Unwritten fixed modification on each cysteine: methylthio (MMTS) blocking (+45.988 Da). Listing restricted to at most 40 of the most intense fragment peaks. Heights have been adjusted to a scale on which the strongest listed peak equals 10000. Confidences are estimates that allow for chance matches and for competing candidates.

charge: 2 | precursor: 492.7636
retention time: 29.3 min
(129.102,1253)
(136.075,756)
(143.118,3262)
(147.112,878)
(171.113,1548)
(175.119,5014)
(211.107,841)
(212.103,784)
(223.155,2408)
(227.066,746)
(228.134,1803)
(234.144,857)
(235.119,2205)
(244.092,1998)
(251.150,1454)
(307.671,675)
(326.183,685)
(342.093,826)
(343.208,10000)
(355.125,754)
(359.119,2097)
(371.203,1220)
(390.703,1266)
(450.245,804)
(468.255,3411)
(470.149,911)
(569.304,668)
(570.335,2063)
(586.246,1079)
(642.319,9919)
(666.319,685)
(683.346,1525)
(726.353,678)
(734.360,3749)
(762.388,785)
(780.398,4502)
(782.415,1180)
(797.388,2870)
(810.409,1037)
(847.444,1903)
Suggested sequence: AVAERDPAR - 95%
Mods: none; Elemental formula: C40H69N15O14; Calculated monoisotopic mass: 983.5148 Da; Intensity explained: 45%; Backbone bonds with an ion: 4 of 8; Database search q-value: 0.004; Neutral mass: 983.513 Da
Assigned peaks: 175.119 is y1 +R; 343.208 is y3 +PA; 307.671 is y5²⁺ +RD; 171.113 is b2 +AV; 642.319 is b6; 810.409 is b8 +PA; 326.183 is y3-NH3; 726.353 is y6-NH3; 797.388 is y7-NH3; 143.118 is a2; 782.415 is a8

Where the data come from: Sample origin: Marchantia polymorpha. The digesting enzyme was trypsin. MS2 spectra: HCD, acquired on Orbitrap Exploris 480.